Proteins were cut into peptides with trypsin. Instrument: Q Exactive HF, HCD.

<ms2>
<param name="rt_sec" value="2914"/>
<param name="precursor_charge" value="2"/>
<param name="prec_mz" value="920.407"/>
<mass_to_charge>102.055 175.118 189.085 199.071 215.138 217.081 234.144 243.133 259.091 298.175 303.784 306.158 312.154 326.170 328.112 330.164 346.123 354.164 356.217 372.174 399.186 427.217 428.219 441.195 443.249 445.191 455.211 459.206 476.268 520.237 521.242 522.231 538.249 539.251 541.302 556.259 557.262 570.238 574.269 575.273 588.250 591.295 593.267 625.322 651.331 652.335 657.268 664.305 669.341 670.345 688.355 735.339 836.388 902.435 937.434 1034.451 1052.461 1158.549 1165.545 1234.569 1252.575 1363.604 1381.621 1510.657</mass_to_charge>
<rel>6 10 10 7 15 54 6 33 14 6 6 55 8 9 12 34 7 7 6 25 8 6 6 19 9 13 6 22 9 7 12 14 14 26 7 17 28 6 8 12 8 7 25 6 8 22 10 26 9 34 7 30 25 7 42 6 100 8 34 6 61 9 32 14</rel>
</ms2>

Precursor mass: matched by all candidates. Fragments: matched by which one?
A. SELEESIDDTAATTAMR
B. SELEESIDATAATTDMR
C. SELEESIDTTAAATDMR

C, namely SELEESIDTTAAATDMR. Ion matches (b and y): 12 for A, 13 for B and 17 for C.

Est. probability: 0.90
Interpreted peaks:
m/z 102.06: immonium E
m/z 175.12: y1
m/z 189.09: a2
m/z 199.07: b2-H2O
m/z 215.14: int EL-CO
m/z 217.08: b2
m/z 243.13: int EL
m/z 259.09: int EE
m/z 306.16: y2
m/z 312.15: b3-H2O
m/z 328.11: int EES-H2O
m/z 330.16: b3
m/z 346.12: int EES
m/z 354.16: int ELE-H2O
m/z 372.17: int ELE
m/z 441.20: b4-H2O
m/z 445.19: int ESID
m/z 459.21: b4
m/z 522.23: y4
m/z 570.24: b5-H2O
m/z 574.27: y11-H2O^2
m/z 588.25: b5
m/z 593.27: y5
m/z 657.27: b6-H2O
m/z 664.31: y6
m/z 735.34: y7
m/z 836.39: y8
m/z 937.43: y9
m/z 1034.45: y10-H2O
m/z 1052.46: y10
m/z 1165.55: y11
m/z 1234.57: y12-H2O
m/z 1252.58: y12
m/z 1363.60: y13-H2O
m/z 1381.62: y13
m/z 1510.66: y14